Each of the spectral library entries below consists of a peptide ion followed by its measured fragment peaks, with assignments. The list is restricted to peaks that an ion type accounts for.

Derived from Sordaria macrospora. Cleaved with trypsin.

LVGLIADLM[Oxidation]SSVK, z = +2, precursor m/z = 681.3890
129.102 197 "y1-H2O"
130.087 60 "y1-NH3"
147.113 250 "y1"
185.165 999 "a2"
213.159 363 "b2"
270.181 920 "b3"
284.196 77 "internal GLI"
355.271 365 "a4"
383.267 265 "b4"
420.243 61 "y4"
503.281 56 "y5-CH4SO"
567.280 66 "y5"
616.367 86 "y6-CH4SO"
731.395 89 "y7-CH4SO"
795.385 288 "y7"
802.426 538 "y8-CH4SO"
866.426 905 "y8"
915.516 488 "y9-CH4SO"
979.517 768 "y9"
1085.613 428 "y11-CH4SO"
1149.614 596 "y11"
Match probability: 99%

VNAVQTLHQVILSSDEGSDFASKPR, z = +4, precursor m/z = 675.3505
186.124 78 "a2"
197.092 200 "b2-NH3"
199.180 38 "internal IL-CO"
203.066 39 "internal SD"
214.118 685 "b2"
227.175 38 "internal IL"
228.134 47 "internal VQ"
245.077 36 "internal DE"
266.125 48 "internal HQ"
268.129 37 "b3-NH3"
272.088 50 "internal SSD-H2O"
272.171 368 "y2"
285.155 538 "b3"
290.097 46 "internal SSD"
353.205 73 "y6++"
400.267 96 "y3"
403.181 48 "internal LSSD"
487.298 336 "y4"
558.336 399 "y5"
604.785 42 "y11++"
691.812 206 "y13++"
705.402 475 "y6"
803.436 79 "b15++"
820.437 390 "y7"
907.461 263 "y8"
946.473 44 "y9-H2O"
964.483 999 "y9"
974.507 50 "b9-NH3"
991.538 376 "b9"
1073.566 52 "b10-NH3"
1090.600 108 "b10"
1093.532 570 "y10"
1203.676 49 "b11"
1208.540 203 "y11"
1295.592 352 "y12"
1382.612 388 "y13"
1495.687 503 "y14"
1608.768 131 "y15"
1972.954 279 "y18"
Match probability: 99%

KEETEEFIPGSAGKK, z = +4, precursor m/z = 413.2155
127.087 20 "internal PG-CO"
129.102 214 "y1-H2O"
130.086 28 "y1-NH3"
141.066 10 "internal SA-H2O"
147.113 47 "y1"
155.082 40 "internal PG"
159.076 20 "internal SA"
233.165 146 "internal FI-CO"
240.135 33 "b2-H2O"
242.113 17 "internal PGS"
249.124 47 "internal EF-CO"
257.161 12 "internal AGK"
258.146 28 "b2"
261.160 19 "internal FI"
275.207 10 "y2"
277.117 49 "internal EF"
313.149 15 "internal PGSA"
313.684 56 "y7-H2O++"
332.230 25 "y3"
344.193 12 "internal SAGK"
369.175 39 "b3-H2O"
379.230 13 "y8++"
387.190 47 "b3"
403.266 25 "y4"
470.225 104 "b4-H2O"
488.229 52 "b4"
490.298 51 "y5"
529.306 28 "y6-H2O"
547.319 215 "y6"
599.267 38 "b5-H2O"
617.279 92 "b5"
626.358 14 "y7-H2O"
644.372 999 "y7"
728.304 18 "b6-H2O"
746.320 85 "b6"
757.446 11 "y8"
875.371 35 "b7-H2O"
893.390 90 "b7"
Match probability: 99%

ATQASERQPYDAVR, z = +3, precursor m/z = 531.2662
112.087 19 "immonium R-NH3"
136.076 83 "immonium Y"
145.097 262 "a2"
155.081 230 "b2-H2O"
158.091 26 "y1-NH3"
173.092 231 "b2"
175.119 351 "y1"
200.104 20 "internal QA"
212.103 64 "internal TQ-H2O"
230.113 82 "internal TQ"
283.139 152 "b3-H2O"
301.150 64 "b3"
345.223 424 "y3"
360.685 36 "y6++"
372.188 24 "b4"
376.150 23 "internal PYD"
444.218 28 "internal ASER"
460.251 269 "y4"
501.244 24 "internal SERQ"
567.287 61 "y9++"
623.313 115 "y5"
637.814 25 "y11-NH3++"
646.322 738 "y11++"
701.345 87 "y12-H2O++"
701.841 245 "y12-NH3++"
720.368 309 "y6"
760.866 37 "y13++"
830.404 29 "y7-H2O"
848.418 92 "y7"
872.419 38 "b8"
1004.523 112 "y8"
1220.603 557 "y10"
1419.697 999 "y12"
Match probability: 99%